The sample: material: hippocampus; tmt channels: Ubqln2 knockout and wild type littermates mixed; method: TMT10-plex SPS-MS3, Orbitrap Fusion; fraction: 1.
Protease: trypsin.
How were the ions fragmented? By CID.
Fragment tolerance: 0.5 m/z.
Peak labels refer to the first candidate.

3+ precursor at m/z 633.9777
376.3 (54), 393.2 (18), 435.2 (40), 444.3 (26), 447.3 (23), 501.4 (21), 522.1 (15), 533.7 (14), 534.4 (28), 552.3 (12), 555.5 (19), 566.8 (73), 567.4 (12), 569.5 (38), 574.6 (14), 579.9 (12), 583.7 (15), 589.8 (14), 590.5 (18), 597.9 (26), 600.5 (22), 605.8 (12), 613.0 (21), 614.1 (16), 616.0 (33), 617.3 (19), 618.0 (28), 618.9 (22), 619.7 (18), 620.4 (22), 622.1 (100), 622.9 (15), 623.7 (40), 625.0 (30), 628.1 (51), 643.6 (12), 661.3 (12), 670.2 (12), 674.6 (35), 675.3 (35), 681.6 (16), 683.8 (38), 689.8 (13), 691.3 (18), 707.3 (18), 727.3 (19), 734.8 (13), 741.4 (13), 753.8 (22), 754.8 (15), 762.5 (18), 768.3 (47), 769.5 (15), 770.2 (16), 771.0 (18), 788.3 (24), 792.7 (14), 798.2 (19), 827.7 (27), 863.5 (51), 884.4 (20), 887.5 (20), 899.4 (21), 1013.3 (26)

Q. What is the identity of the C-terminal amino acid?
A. R, arginine.

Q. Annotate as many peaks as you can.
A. 393.2 is y3, 501.4 is b7^2, 522.1 is y4, 566.8 is b8^2, 628.1 is parent-18^3, 689.8 is b10^2, 707.3 is y12^2, 768.3 is y6, 769.5 is y6 13C, 788.3 is b5, 863.5 is b13^2, 887.5 is b6, 899.4 is y7, 1013.3 is y8

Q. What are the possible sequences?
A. (+229.16)-QELSTVNMMDEFAR [0.99]

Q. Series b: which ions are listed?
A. b5, b6, b7, b8, b10 and b13.

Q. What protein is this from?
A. Guided entry of tail-anchored proteins factor 1 (GET1, O00258, Homo sapiens), residues 58 to 71; the same sequence is also encoded elsewhere (other genes: 1).

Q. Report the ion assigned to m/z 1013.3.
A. m/z 1013.3 = y8; the last 8 residues (NMMDEFAR), charge 1+.